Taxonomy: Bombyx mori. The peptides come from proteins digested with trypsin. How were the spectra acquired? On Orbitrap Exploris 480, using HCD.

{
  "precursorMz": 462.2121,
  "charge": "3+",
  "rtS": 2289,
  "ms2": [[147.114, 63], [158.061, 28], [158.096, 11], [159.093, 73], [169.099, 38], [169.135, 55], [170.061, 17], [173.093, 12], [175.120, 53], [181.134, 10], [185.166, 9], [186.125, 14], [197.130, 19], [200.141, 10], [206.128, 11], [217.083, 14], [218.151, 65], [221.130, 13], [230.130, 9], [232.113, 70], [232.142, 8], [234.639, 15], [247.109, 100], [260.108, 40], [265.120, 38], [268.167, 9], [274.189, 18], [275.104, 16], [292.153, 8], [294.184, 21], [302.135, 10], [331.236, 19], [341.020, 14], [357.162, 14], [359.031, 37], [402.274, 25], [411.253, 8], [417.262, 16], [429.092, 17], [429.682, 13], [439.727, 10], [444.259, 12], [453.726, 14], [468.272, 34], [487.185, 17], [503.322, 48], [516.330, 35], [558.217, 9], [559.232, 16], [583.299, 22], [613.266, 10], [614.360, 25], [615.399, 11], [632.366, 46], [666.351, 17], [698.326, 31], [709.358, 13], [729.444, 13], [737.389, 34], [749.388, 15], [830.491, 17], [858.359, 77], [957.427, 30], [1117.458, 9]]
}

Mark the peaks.
  158.096 y1-NH3
  169.099 b2
  175.120 y1
  206.128 y3++
  234.639 y4++
  268.167 b3
  274.189 y2
  292.153 y5++
  357.162 internal PVC(+57.02)
  411.253 y3
  429.682 y7++
  468.272 y4
  559.232 y9++
  583.299 y5
  698.326 y6
  858.359 y7
  957.427 y8
  1117.458 y9

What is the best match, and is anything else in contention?
1. APVC(+57.02)VC(+57.02)DDGHVR [99%]

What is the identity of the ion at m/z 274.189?
Identity of m/z 274.189: y2 - the last 2 residues (VR), charge 1+.

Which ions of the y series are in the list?
y1, y2, y3, y4, y5, y6, y7, y8 and y9.

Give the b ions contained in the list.
b2 and b3.